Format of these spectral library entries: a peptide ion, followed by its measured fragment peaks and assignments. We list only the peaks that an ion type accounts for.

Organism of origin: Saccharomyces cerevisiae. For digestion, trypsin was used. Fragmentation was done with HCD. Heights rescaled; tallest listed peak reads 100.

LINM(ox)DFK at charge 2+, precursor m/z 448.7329
120.081:62.5% imm(F)
129.103:67.4% y1-H2O
130.087:47.6% y1-NH3
147.113:100.0% y1
199.182:46.3% a2
227.178:7.2% b2
409.213:15.0% y3
556.248:13.9% y4
606.289:25.6% y5-CH4SO
670.290:33.8% y5
719.376:31.3% y6-CH4SO
783.376:22.0% y6
Chance of being right: 98%

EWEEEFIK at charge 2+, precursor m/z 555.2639
102.055:72.2% a1
120.081:60.1% imm(F)
129.103:35.6% y1-H2O
130.086:35.0% y1-NH3
147.113:85.9% y1
159.092:32.7% imm(W)
241.083:25.6% int. EE-H2O
242.188:6.7% y2-H2O
259.093:38.5% int. EE
260.198:43.1% y2
277.120:16.3% int. EF
288.136:36.5% a2
298.120:72.4% b2-H2O
316.132:6.9% b2
370.127:28.8% int. EEE-H2O
388.139:34.2% int. EEE
406.161:18.4% int. EEF
407.267:38.6% y3
427.163:14.1% b3-H2O
482.227:12.3% y7-NH3²⁺
518.296:15.9% y4-H2O
535.205:19.1% int. EEEF
536.309:33.0% y4
647.343:19.0% y5-H2O
665.354:66.7% y5
776.384:42.6% y6-H2O
794.397:100.0% y6
Chance of being right: 99%

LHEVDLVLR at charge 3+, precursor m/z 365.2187
110.072:13.2% imm(H)
158.094:8.0% y1-NH3
175.120:51.8% y1
185.166:11.4% int. LV-CO
194.138:5.1% y3²⁺
213.163:4.6% int. LV
251.152:35.4% b2
267.112:8.4% int. HE
271.177:8.6% y2-NH3
288.204:100.0% y2
380.194:26.7% b3
387.274:52.1% y3
479.266:10.9% b4
481.209:11.0% int. HEVD
500.359:15.8% y4
594.291:40.9% b5
615.388:5.6% y5
707.378:14.0% b6
Chance of being right: 99%